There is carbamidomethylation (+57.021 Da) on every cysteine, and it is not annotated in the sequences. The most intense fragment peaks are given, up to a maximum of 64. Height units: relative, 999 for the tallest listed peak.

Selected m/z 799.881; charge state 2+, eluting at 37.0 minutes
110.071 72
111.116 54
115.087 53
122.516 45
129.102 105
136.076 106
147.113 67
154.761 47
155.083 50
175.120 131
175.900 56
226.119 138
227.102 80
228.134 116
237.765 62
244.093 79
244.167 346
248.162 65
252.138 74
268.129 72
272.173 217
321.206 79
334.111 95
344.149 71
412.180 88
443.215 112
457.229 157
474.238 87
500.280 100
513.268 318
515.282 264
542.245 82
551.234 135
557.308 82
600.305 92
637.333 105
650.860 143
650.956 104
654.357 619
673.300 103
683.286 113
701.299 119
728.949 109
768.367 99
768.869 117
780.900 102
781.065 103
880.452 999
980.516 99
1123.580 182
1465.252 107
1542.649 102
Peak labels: y1 +K at 147.113 | y5 at 500.280 | y6 +G at 557.308 | y7 +P at 654.357 | y9 +PE at 880.452 | y12 +GSV at 1123.580 | y1-H2O at 129.102 | y7-NH3 at 637.333 | b8-H2O at 701.299 | internal GPA at 226.119 | internal GEG at 244.093
Assignment: SAMGEGSVPEPGPANAK
Confidence: probable, 90%
Modifications: none
Chemical formula: C66H107N19O25S
Theoretical neutral mass: 1597.7406 Da
Intensity explained: 36%
From protein: Amyloid beta precursor protein binding family B member 1 (Apbb1, Q9QXJ1)
Position in protein: 52-68
Species: Mus musculus
Order not fixed by the main ion series: S1-E5, G6-V8, P9-E10, P13-A16

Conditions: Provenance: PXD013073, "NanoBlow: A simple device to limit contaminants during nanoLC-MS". The sample comes from Mus musculus. Experimental condition: material: brain tryptic digest; dose: 100 ng peptide injected. Proteins were proteolysed with trypsin. Precursors were fragmented using HCD; instrument: Q Exactive.